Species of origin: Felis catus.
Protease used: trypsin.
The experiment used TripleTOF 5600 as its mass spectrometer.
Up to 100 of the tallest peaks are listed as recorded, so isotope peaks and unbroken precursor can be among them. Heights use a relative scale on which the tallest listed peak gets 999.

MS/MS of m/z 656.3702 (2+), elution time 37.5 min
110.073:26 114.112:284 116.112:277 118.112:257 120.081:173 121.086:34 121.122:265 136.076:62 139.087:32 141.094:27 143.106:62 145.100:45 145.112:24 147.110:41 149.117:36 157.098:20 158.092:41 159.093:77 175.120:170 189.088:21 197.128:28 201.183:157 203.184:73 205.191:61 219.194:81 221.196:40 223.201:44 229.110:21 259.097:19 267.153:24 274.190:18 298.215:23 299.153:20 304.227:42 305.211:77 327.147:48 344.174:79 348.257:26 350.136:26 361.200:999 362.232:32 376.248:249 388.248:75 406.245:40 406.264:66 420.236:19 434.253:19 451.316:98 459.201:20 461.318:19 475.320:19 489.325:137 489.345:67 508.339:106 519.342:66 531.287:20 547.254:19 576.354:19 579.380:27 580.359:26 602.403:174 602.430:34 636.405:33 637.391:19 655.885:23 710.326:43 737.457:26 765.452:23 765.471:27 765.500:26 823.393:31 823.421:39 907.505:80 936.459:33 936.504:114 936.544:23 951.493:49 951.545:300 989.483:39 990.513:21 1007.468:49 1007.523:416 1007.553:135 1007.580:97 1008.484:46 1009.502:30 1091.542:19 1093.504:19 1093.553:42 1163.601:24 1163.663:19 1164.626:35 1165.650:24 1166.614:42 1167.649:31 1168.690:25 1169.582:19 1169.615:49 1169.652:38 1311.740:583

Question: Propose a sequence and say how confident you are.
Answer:
1. [+304.2054]-ALLYADWR - 99%

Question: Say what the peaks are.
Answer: 114.112: reporter ion | 116.112: reporter ion | 118.112: reporter ion | 121.122: reporter ion | 136.076: immonium Y | 158.092: y1-NH3 | 159.093: immonium W | 175.120: y1 | 305.211: cleaved tag | 344.174: y2-NH3 | 348.257: a1 | 350.136: internal YAD | 361.200: y2 | 376.248: b1 | 459.201: y3-NH3 | 489.325: b2 | 547.254: y4 | 602.430: b3 | 710.326: y5 | 765.471: b4 | 823.421: y6 | 936.504: y7 | 951.545: b6 | 1311.740: precursor

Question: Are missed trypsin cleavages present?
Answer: Zero.

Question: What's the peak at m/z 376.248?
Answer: m/z 376.248 = b1; the first residue (A), charge 1+.